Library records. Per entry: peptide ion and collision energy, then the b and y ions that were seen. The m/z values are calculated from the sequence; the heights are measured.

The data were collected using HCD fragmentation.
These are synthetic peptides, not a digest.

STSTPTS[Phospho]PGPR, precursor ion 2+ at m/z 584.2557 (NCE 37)
175.119/9[y_1] 189.087/46[b_2] 272.172/8[y_2] 329.193/4[y_3] 396.176/40[y_7^2]
426.246/100[y_4] 446.700/3[y_8^2] 593.244/6[y_5] 791.345/55[y_7] 892.392/4[y_8]
979.424/13[y_9]

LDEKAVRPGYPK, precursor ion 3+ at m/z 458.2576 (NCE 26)
147.113/8[y_1] 229.118/27[b_2] 244.166/23[y_2] 358.161/4[b_3] 359.206/2[y_6^2]
406.735/6[b_7^2] 407.229/3[y_3] 408.740/8[y_7^2] 444.259/26[y_8^2] 483.772/4[b_9^2]
508.306/26[y_9^2] 557.293/5[b_5] 561.303/8[y_5] 565.304/43[b_10^2] 572.827/59[y_10^2]
613.830/7[b_11^2] 630.341/100[y_11^2] 717.404/3[y_6] 816.473/3[y_7] 887.510/6[y_8]

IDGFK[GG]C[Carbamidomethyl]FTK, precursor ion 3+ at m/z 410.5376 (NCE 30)
147.113/61[y_1] 229.118/26[b_2] 248.160/51[y_2] 286.140/7[b_3] 395.229/33[y_3]
399.202/6[y_5^2] 472.737/52[y_6^2] 501.247/7[y_7^2] 555.260/100[y_4] 558.761/10[y_8^2]
797.397/54[y_5] 944.466/12[y_6]

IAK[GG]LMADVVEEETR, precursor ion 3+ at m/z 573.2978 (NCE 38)
175.119/31[y_1] 185.128/10[b_2] 276.167/21[y_2] 405.209/20[y_3] 427.266/19[b_3]
534.252/45[y_4] 540.350/12[b_4] 663.294/100[y_5] 671.391/9[b_5] 742.428/8[b_6]
762.363/64[y_6] 772.387/8[b_13^2] 857.455/18[b_7] 861.431/9[y_7] 956.523/9[b_8]
976.458/11[y_8] 1178.536/3[y_10] 1291.620/4[y_11]

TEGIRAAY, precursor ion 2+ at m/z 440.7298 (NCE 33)
182.081/12[y_1] 231.098/14[b_2] 253.118/2[y_2] 288.119/2[b_3] 401.203/1[b_4]
480.257/6[y_4] 557.304/2[b_5] 593.341/5[y_5] 628.341/1[b_6] 650.362/100[y_6]
699.378/3[b_7] 779.405/18[y_7]

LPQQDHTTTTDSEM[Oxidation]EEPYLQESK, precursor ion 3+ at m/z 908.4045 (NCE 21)
234.145/15[y_2] 363.187/20[y_3] 432.727/10[y_7^2] 491.246/20[y_4] 604.330/10[y_5]
619.786/15[b_11^2] 635.287/15[y_10^2] 663.302/5[b_12^2] 727.823/20[b_13^2] 743.324/5[y_12^2]
801.341/30[b_14^2] 864.446/95[y_7] 865.862/35[b_15^2] 930.384/100[b_16^2] 993.489/25[y_8]
1060.442/10[b_18^2] 1116.984/15[b_19^2] 1122.531/20[y_9] 1123.538/15[b_10] 1181.013/15[b_20^2]
1238.565/5[b_11] 1245.534/10[b_21^2] 1269.567/10[y_10] 1454.639/5[b_13]

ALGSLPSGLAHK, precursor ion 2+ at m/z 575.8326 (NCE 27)
147.113/4[y_1] 185.128/16[b_2] 242.150/5[b_3] 284.172/4[y_2] 329.182/19[b_4]
355.209/9[y_3] 411.745/2[y_8^2] 442.266/9[b_5] 455.261/2[y_9^2] 483.772/18[y_10^2]
525.314/2[y_5] 540.314/6[y_11^2] 612.346/3[y_6] 709.399/100[y_7] 822.483/12[y_8]
909.515/6[y_9] 966.537/38[y_10] 1004.552/2[b_11]

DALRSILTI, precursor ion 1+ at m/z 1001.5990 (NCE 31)
233.150/3[y_2] 300.155/10[b_3] 456.257/25[b_4] 543.289/7[b_5] 656.373/7[b_6]
769.457/11[b_7] 815.535/5[y_7] 870.504/12[b_8] 886.572/100[y_8]

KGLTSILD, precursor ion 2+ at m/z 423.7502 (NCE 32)
134.045/58[y_1] 186.124/2[b_2] 247.129/31[y_2] 299.208/13[b_3] 400.255/8[b_4]
487.287/40[b_5] 600.372/100[b_6] 713.456/12[b_7]

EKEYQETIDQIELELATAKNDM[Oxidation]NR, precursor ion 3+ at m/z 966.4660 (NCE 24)
387.187/50[b_3] 793.362/25[y_6] 881.444/25[y_15^2] 938.957/75[y_16^2] 965.447/50[y_8]
966.975/100[b_16^2] 995.499/50[y_17^2] 1036.484/25[y_9] 1046.023/75[y_18^2] 1110.544/75[y_19^2]
1174.574/50[y_20^2] 1256.105/75[y_21^2] 1320.626/50[y_22^2]

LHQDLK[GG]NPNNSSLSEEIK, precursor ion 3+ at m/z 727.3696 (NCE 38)
147.113/24[y_1] 251.150/100[b_2] 260.197/27[y_2] 379.209/25[b_3] 389.239/9[y_3]
425.233/4[b_6^2] 494.236/42[b_4] 518.282/9[y_4] 605.314/31[y_5] 607.320/28[b_5]
609.304/6[y_11^2] 666.326/2[y_12^2] 718.398/14[y_6] 787.394/2[y_13^2] 805.430/20[y_7]
849.458/14[b_6] 892.462/21[y_8] 901.450/2[y_15^2] 963.501/10[b_7] 965.479/2[y_16^2]
1006.505/16[y_9] 1120.548/8[y_10] 1217.601/13[y_11] 1331.644/2[y_12]